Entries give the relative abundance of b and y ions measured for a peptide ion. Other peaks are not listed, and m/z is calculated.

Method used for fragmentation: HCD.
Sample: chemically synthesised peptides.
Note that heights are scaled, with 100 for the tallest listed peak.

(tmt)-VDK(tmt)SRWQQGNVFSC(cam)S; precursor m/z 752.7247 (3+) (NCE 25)
* 106.05 -> 2 <y1>
* 266.08 -> 72 <y2>
* 329.24 -> 2 <b1>
* 353.11 -> 43 <y3>
* 444.27 -> 11 <b2>
* 500.18 -> 23 <y4>
* 522.83 -> 6 <b5++>
* 599.25 -> 4 <y5>
* 615.87 -> 2 <b6++>
* 679.90 -> 10 <b7++>
* 743.93 -> 20 <b8++>
* 772.44 -> 9 <b9++>
* 829.46 -> 30 <b10++>
* 879.00 -> 81 <b11++>
* 906.95 -> 10 <y13++>
* 952.53 -> 100 <b12++>
* 996.05 -> 61 <b13++>
* 1368.61 -> 2 <y11>

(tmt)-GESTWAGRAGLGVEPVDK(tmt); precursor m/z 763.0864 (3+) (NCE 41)
* 287.19 -> 12 <b1>
* 344.22 -> 5 <y4++>
* 376.28 -> 100 <y1>
* 416.23 -> 22 <b2>
* 458.27 -> 3 <y6++>
* 491.30 -> 30 <y2>
* 503.27 -> 10 <b3>
* 537.78 -> 7 <b8++>
* 573.30 -> 1 <b9++>
* 590.37 -> 8 <y3>
* 601.81 -> 3 <b10++>
* 604.31 -> 23 <b4>
* 658.35 -> 2 <b11++>
* 686.86 -> 10 <b12++>
* 687.42 -> 45 <y4>
* 713.91 -> 2 <y12++>
* 736.40 -> 5 <b13++>
* 749.43 -> 2 <y13++>
* 790.39 -> 16 <b5>
* 800.92 -> 15 <b14++>
* 816.47 -> 7 <y5>
* 842.47 -> 3 <y14++>
* 849.44 -> 4 <b15++>
* 861.43 -> 12 <b6>
* 893.00 -> 2 <y15++>
* 898.98 -> 2 <b16++>
* 915.53 -> 2 <y6>
* 918.45 -> 4 <b7>
* 936.51 -> 5 <y16++>
* 956.49 -> 10 <b17++>
* 972.56 -> 5 <y7>
* 1142.66 -> 2 <y9>
* 1213.70 -> 2 <y10>
* 1372.72 -> 1 <b12>
* 1600.83 -> 1 <b14>

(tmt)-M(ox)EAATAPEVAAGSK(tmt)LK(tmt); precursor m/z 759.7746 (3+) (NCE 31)
* 376.28 -> 45 <y1>
* 377.21 -> 18 <b1>
* 423.81 -> 7 <y3++>
* 467.33 -> 12 <y4++>
* 489.36 -> 26 <y2>
* 495.84 -> 38 <y5++>
* 506.25 -> 15 <b2>
* 531.36 -> 33 <y6++>
* 566.88 -> 32 <y7++>
* 577.29 -> 13 <b3>
* 616.41 -> 40 <y8++>
* 648.32 -> 14 <b4>
* 729.46 -> 100 <y10++>
* 749.37 -> 19 <b5>
* 764.98 -> 34 <y11++>
* 815.50 -> 26 <y12++>
* 820.41 -> 61 <b6>
* 846.62 -> 7 <y3>
* 851.02 -> 25 <y13++>
* 886.54 -> 22 <y14++>
* 894.98 -> 18 <b14++>
* 933.65 -> 13 <y4>
* 951.06 -> 26 <y15++>
* 990.67 -> 44 <y5>
* 1046.50 -> 20 <b8>
* 1132.75 -> 30 <y7>
* 1145.57 -> 6 <b9>
* 1216.61 -> 5 <b10>
* 1231.81 -> 5 <y8>
* 1287.65 -> 4 <b11>
* 1457.91 -> 20 <y10>
* 1528.95 -> 3 <y11>

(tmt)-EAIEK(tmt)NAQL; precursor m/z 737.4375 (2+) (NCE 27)
* 260.16 -> 3 <y2>
* 359.21 -> 18 <b1>
* 430.25 -> 10 <b2>
* 515.32 -> 11 <b5++>
* 543.33 -> 12 <b3>
* 572.34 -> 20 <b6++>
* 607.86 -> 41 <b7++>
* 671.89 -> 100 <b8++>
* 672.38 -> 62 <b4>
* 802.50 -> 11 <y5>
* 931.54 -> 9 <y6>
* 1044.63 -> 5 <y7>
* 1115.66 -> 9 <y8>

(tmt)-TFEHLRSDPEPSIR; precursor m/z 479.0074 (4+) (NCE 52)
* 175.12 -> 94 <y1>
* 236.65 -> 4 <y4++>
* 288.20 -> 16 <y2>
* 331.22 -> 100 <b1>
* 338.53 -> 4 <b6+++>
* 349.70 -> 7 <y6++>
* 372.70 -> 34 <b4++>
* 375.24 -> 52 <y3>
* 405.88 -> 8 <b8+++>
* 429.24 -> 2 <b5++>
* 472.29 -> 77 <y4>
* 478.29 -> 58 <b2>
* 507.29 -> 5 <b6++>
* 607.33 -> 87 <b3>
* 608.32 -> 35 <b8++>
* 698.38 -> 10 <y6>
* 744.39 -> 15 <b4>